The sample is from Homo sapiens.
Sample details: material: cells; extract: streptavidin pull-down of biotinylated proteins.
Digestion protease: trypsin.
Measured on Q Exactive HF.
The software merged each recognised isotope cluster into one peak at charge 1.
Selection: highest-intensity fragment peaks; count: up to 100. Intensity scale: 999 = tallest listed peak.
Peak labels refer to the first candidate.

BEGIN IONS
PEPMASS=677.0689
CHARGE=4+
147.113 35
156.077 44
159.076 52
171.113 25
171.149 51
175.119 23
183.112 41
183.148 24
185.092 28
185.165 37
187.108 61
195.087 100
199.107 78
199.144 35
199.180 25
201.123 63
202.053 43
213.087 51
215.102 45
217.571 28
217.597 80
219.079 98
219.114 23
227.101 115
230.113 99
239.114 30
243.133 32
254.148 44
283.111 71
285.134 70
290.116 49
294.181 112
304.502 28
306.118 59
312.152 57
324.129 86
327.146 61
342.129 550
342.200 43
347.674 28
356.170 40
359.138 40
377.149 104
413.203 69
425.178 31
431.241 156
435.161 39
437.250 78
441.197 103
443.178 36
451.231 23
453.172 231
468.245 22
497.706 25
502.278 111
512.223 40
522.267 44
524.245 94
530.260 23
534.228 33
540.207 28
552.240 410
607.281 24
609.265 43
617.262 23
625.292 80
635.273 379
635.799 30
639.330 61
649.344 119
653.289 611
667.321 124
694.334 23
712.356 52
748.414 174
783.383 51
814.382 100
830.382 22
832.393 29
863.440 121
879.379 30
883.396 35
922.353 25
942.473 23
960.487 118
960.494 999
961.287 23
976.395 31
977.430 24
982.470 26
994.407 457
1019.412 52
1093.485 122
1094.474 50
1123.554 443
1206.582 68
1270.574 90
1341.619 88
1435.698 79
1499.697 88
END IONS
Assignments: y1 +K 147.113; y2 +F 294.181; y3 +H 431.241; y4 +A 502.278; y5 +F 649.344; y6 +V 748.414; y7 +D 863.440; y8 +P 960.494; y9 +Y 1123.554; y10^2 +M(ox) 635.799; y11 +A 1341.619; y13 +SA 1499.697; b2 +HG 195.087; b3 +E 324.129; b4 +E 453.172; b5 +V 552.240; b6 +T 653.289; b6^2 327.146; b8 +PE 879.379; b9 +D 994.407; b9^2 497.706; b10 +V 1093.485; y8-H2O 942.473; y13-CH4SO 1435.698; b3-H2O 306.118; b4-H2O 435.161; b5-H2O 534.228; b6-H2O 635.273; b9-H2O 976.395; a4 425.178; a5 524.245; a6 625.292; internal SA 159.076; internal TP-CO 171.113; internal VT-H2O 183.112; internal PD-CO 185.092; internal DV-CO 187.108; internal TP 199.107; internal VT 201.123; internal PD 213.087; internal DV 215.102; internal AM(ox) 219.079; internal FA 219.114; internal PE 227.101; internal SAA 230.113; internal HF 285.134; internal AAM(ox) 290.116; internal PDV 312.152; internal PED 342.129; internal FAH 356.170; internal SAAM(ox) 377.149; internal PEDV 441.197; internal TPED 443.178; internal PDVFA 530.260; internal PDVFAH 667.321
Best hit: HGEEVTPEDVLSAAM(ox)YPDVFAHFK (99%)
Error: -0.5 ppm; Share of listed intensity explained: 79%; Bond coverage: 20 of 23; Protein match: Pyruvate carboxylase, mitochondrial (PC, P11498); Protein positions: 998-1021; Taxon: Homo sapiens; Observed mass: 2704.246 Da